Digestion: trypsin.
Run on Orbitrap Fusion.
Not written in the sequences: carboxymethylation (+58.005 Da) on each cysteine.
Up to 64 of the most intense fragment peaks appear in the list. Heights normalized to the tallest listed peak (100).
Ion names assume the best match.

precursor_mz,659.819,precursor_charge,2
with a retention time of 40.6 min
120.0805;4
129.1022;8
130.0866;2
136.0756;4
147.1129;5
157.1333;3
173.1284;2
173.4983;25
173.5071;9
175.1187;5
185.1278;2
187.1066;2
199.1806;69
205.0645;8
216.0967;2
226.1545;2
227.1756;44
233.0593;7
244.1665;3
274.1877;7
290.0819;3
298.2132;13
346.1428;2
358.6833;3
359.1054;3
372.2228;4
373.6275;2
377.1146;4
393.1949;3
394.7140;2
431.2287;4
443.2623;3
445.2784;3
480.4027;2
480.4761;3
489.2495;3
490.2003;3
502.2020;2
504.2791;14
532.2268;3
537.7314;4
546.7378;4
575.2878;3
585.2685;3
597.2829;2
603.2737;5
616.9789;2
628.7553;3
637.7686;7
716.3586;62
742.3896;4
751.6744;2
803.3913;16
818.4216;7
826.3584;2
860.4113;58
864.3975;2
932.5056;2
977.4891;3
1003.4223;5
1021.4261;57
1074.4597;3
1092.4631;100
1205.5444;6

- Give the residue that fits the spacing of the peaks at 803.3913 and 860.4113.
  With a residue mass of 57.0215, glycine (G) matches the gap of 57.0200.

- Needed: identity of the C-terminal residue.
  That is arginine (R).

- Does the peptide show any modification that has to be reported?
  No, nothing to report.

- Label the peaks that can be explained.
  157.1333 (internal LA-CO) | 175.1187 (y1) | 185.1278 (internal LA) | 199.1806 (a2) | 205.0645 (internal AC-CO) | 227.1756 (b2) | 233.0593 (internal AC) | 274.1877 (y2) | 290.0819 (internal ACG) | 298.2132 (b3) | 346.1428 (internal LAC) | 358.6833 (y6++) | 377.1146 (internal ACGS) | 393.1949 (y7-H2O++) | 504.2791 (y4) | 537.7314 (y10-H2O++) | 546.7378 (y10++) | 585.2685 (b6-H2O) | 716.3586 (y6) | 803.3913 (y7) | 860.4113 (y8) | 1003.4223 (y9-H2O) | 1021.4261 (y9) | 1074.4597 (y10-H2O) | 1092.4631 (y10) | 1205.5444 (y11)

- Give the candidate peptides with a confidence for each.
  LLACGSPDTEVR - 99%

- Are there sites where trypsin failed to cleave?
  None were missed.